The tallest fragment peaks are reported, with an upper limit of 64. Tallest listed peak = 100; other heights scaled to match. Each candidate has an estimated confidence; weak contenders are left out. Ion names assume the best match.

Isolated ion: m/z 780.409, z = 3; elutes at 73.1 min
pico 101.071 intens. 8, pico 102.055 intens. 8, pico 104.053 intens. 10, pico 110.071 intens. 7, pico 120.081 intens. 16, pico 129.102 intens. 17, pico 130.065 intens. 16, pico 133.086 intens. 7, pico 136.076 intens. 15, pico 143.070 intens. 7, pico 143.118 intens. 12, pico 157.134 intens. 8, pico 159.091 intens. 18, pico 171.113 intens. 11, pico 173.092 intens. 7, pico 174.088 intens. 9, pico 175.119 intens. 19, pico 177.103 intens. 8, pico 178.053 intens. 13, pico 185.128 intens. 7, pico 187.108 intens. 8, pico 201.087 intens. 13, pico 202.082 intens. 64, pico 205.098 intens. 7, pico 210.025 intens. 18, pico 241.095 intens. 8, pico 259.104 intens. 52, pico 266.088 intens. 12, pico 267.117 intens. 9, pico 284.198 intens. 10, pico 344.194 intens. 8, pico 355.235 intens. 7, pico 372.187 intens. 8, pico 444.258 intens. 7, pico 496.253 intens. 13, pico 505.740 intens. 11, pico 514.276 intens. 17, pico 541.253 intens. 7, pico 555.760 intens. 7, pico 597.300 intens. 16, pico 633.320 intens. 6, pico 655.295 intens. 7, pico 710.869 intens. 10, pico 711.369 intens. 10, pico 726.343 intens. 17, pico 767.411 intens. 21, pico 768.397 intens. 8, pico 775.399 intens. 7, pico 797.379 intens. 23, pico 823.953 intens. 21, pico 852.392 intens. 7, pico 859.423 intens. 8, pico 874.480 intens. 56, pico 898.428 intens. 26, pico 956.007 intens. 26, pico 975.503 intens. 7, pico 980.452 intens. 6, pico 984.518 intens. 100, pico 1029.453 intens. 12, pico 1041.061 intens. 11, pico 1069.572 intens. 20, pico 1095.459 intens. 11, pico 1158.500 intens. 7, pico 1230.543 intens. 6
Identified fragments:
  101.071 imm. Q
  102.055 imm. E
  136.076 imm. Y
  143.118 internal-GL-CO
  171.113 internal-GL
  174.088 a2
  175.119 y1
  202.082 b2
  241.095 b3-H2O
  259.104 b3
  344.194 a4
  372.187 b4
  514.276 y5
  710.869 y13^2+
  711.369 y13^2+ 13C
  767.411 y14^2+
  823.953 y15^2+
  874.480 y16^2+
  956.007 y17^2+
  984.518 y18^2+
  1041.061 y19^2+
  1069.572 y20^2+
Leading candidate: NSGLGYTIIRPGPLQEEPGGQR 90%
Chemical formula: C101H163N31O33
Monoisotopic mass: 2338.2030 Da
Intensity explained: 54%
Bonds covered: 10 of 21
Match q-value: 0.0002
Precursor neutral mass: 2338.205 Da
Residues the ladder does not order: N1-S2, R10-E17, P18-Q21

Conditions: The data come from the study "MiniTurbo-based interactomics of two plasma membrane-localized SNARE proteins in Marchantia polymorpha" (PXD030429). This sample is of Marchantia polymorpha origin. Proteolytic enzyme: trypsin. The mass spectrometer used was Q Exactive, with HCD as the fragmentation method.